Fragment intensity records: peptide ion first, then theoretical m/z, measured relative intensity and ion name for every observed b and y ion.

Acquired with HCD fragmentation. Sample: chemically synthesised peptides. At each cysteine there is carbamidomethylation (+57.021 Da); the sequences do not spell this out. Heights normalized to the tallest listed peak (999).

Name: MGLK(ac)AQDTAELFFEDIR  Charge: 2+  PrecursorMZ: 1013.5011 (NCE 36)
  175.119,240 (y1)
  189.069,50 (b2)
  288.203,999 (y2)
  302.153,70 (b3)
  403.230,60 (y3)
  472.259,50 (b4)
  532.273,50 (y4)
  679.341,60 (y5)
  826.409,160 (y6)
  939.493,160 (y7)
  1068.536,80 (y8)
  1139.573,210 (y9)
  1240.621,210 (y10)
  1355.648,180 (y11)
  1483.706,240 (y12)
  1554.743,300 (y13)

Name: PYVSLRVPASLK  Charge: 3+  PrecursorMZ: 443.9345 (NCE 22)
  147.113,90 (y1)
  260.197,20 (y2)
  261.123,190 (b2)
  358.708,20 (b6(2+))
  360.192,40 (b3)
  408.242,20 (b7(2+))
  442.290,20 (y8(2+))
  485.806,180 (y9(2+))
  492.287,20 (b9(2+))
  515.319,50 (y5)
  535.340,999 (y10(2+))
  592.345,20 (b11(2+))
  614.387,10 (y6)
  616.872,939 (y11(2+))
  970.604,20 (y9)
  1070.599,40 (b10)

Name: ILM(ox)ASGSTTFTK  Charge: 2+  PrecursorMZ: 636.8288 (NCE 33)
  147.113,90 (y1)
  227.175,370 (b2)
  248.160,170 (y2)
  374.211,200 (b3)
  395.229,220 (y3)
  445.248,10 (b4)
  496.277,160 (y4)
  523.745,80 (y10(2+))
  580.287,80 (y11(2+))
  597.324,110 (y5)
  684.356,100 (y6)
  741.378,400 (y7)
  828.410,759 (y8)
  899.447,999 (y9)
  1046.482,430 (y10)
  1159.566,50 (y11)

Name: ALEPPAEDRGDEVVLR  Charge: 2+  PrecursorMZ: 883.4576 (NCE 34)
  175.119,234 (y1)
  185.128,136 (b2)
  288.203,25 (y2)
  314.171,25 (b3)
  387.271,25 (y3)
  472.270,173 (y8(2+))
  486.340,74 (y4)
  529.783,99 (y9(2+))
  615.382,197 (y5)
  678.349,62 (y12(2+))
  726.876,999 (y13(2+))
  787.431,86 (y7)
  791.397,25 (y14(2+))
  943.532,12 (y8)
  1151.533,99 (b11)
  1280.575,25 (b12)
  1379.644,25 (b13)
  1478.712,25 (b14)
  1591.796,25 (b15)

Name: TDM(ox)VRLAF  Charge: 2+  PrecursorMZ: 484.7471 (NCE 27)
  166.086,999 (y1)
  217.082,130 (b2)
  237.123,70 (y2)
  364.117,60 (b3)
  366.689,70 (b6(2+))
  376.710,30 (y6(2+))
  402.208,70 (b7(2+))
  434.223,30 (y7(2+))
  506.309,140 (y4)
  605.377,170 (y5)
  619.287,80 (b5)
  732.371,90 (b6)
  752.412,270 (y6)
  803.408,180 (b7)
  867.439,110 (y7)

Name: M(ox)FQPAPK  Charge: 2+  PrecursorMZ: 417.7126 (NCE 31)
  147.113,140 (y1)
  244.166,999 (y2)
  295.111,110 (b2)
  315.203,110 (y3)
  412.255,549 (y4)
  423.170,170 (b3)
  540.314,40 (y5)
  687.382,90 (y6)

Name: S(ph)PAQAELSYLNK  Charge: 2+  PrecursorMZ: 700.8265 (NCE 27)
  147.113,60 (y1)
  261.156,120 (y2)
  265.058,80 (b2)
  336.096,160 (b3)
  374.240,70 (y3)
  464.154,70 (b4)
  533.282,140 (y9(2+))
  535.191,30 (b5)
  537.303,90 (y4)
  568.801,20 (y10(2+))
  617.327,110 (y11(2+))
  624.335,160 (y5)
  664.234,10 (b6)
  737.419,130 (y6)
  866.462,190 (y7)
  937.499,430 (y8)
  1065.557,999 (y9)
  1136.595,70 (y10)
  1140.497,20 (b10)

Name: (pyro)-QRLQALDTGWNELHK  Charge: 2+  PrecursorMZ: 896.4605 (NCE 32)
  147.113,130 (y1)
  268.140,180 (b2)
  284.172,999 (y2)
  381.224,70 (b3)
  397.256,200 (y3)
  509.283,100 (b4)
  526.298,70 (y4)
  580.320,120 (b5)
  640.341,100 (y5)
  693.404,240 (b6)
  698.336,220 (b12(2+))
  808.431,949 (b7)
  823.408,150 (b14(2+))
  909.479,80 (b8)
  966.500,290 (b9)
  984.490,210 (y8)
  1099.517,70 (y9)
  1152.580,200 (b10)
  1266.623,200 (b11)
  1395.665,749 (b12)
  1508.749,549 (b13)

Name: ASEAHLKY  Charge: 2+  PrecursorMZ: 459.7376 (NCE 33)
  159.076,649 (b2)
  182.081,999 (y1)
  280.663,120 (y4(2+))
  288.119,200 (b3)
  305.153,20 (b6(2+))
  310.176,579 (y2)
  316.182,210 (y5(2+))
  359.156,50 (b4)
  380.703,140 (y6(2+))
  423.260,360 (y3)
  424.219,779 (y7(2+))
  496.215,549 (b5)
  560.319,539 (y4)
  609.299,370 (b6)
  631.356,669 (y5)
  737.394,120 (b7)
  760.399,470 (y6)
  847.431,609 (y7)

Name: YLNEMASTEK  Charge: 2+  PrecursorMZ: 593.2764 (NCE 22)
  147.113,20 (y1)
  276.155,10 (y2)
  277.155,430 (b2)
  377.203,30 (y3)
  391.198,90 (b3)
  455.203,80 (y8(2+))
  464.235,80 (y4)
  511.745,40 (y9(2+))
  520.240,70 (b4)
  535.272,130 (y5)
  651.281,30 (b5)
  666.313,190 (y6)
  722.318,20 (b6)
  795.355,160 (y7)
  909.398,999 (y8)
  910.398,300 (b8)
  1022.482,90 (y9)

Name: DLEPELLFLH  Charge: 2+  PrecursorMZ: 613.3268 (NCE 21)
  156.077,30 (y1)
  229.118,390 (b2)
  269.161,20 (y2)
  358.161,519 (b3)
  416.229,90 (y3)
  434.750,410 (y7(2+))
  499.271,80 (y8(2+))
  529.313,50 (y4)
  642.397,30 (y5)
  697.340,20 (b6)
  771.440,30 (y6)
  810.424,20 (b7)
  868.493,999 (y7)
  997.535,70 (y8)